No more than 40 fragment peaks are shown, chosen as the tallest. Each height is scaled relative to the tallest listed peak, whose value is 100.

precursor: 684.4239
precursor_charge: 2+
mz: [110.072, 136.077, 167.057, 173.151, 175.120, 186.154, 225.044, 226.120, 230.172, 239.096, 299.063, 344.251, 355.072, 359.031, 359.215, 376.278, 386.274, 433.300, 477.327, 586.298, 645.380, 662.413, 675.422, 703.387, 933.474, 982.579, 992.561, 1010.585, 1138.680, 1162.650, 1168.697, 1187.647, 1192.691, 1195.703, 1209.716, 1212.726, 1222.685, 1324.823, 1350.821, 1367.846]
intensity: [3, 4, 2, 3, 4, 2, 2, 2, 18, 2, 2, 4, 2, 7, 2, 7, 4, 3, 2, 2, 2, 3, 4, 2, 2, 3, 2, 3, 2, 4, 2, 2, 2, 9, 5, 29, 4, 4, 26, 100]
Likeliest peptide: [TMT6plex]-RGFTSLTK[TMT6plex]
ID confidence: 0.90
Mods: a TMT 6/10/11-plex tag on the N-terminus and a TMT 6/10/11-plex tag on K8 | Molecular formula: C56[13C]8H108N14[15N]2O16 | Precursor error: -0.4 ppm | Bonds covered: 3 of 7 | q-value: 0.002 | Neutral mass: 1366.833 Da | Residues the ladder does not order: G2-L6
Matched peaks: 230.172 is whole tag | 376.278 is y1+ | 386.274 is b1+ | 477.327 is y2+ | 675.422 is precursor-H2O++ | 982.579 is y7+ | 1367.846 is precursor+

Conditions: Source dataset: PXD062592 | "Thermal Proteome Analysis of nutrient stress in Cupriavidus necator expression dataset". The material is from Cupriavidus necator H16. The proteins underwent trypsin digestion. Measured on Q Exactive. These are deconvoluted peaks, so an ion of higher charge, the precursor included, can appear at its 1+ m/z.